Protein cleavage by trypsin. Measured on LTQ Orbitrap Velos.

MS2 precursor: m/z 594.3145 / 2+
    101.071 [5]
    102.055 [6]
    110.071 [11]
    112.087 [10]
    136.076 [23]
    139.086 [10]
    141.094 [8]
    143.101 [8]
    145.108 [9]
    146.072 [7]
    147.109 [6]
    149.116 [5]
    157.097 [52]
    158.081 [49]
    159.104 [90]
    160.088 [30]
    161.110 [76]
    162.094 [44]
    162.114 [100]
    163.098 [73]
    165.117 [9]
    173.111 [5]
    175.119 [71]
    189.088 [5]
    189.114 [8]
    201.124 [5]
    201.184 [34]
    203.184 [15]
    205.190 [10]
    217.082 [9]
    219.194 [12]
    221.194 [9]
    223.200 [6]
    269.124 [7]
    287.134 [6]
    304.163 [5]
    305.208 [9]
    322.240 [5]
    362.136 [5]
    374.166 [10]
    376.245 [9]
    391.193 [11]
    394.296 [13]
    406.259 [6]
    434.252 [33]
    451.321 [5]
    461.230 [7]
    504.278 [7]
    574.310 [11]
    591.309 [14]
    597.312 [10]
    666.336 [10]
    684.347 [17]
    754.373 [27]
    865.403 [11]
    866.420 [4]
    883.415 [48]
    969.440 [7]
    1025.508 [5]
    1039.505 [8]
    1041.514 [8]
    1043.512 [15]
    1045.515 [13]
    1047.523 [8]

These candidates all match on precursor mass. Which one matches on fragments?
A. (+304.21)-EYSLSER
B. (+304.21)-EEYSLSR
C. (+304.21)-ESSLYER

A - (+304.21)-EYSLSER. A count of matched b and y ions gives 9 for A, 3 for B and 4 for C.

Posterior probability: 0.99
Annotation:
| m/z | ion |
|---|---|
| 102.06 | imm. E |
| 112.09 | imm. R-NH3 |
| 136.08 | imm. Y |
| 175.12 | y(1) |
| 287.13 | y(2)-NH3 |
| 304.16 | y(2) |
| 374.17 | y(3)-NH3 |
| 391.19 | y(3) |
| 406.26 | a(1) |
| 434.25 | b(1) |
| 504.28 | y(4) |
| 591.31 | y(5) |
| 597.31 | b(2) |
| 666.34 | b(3)-H2O |
| 684.35 | b(3) |
| 754.37 | y(6) |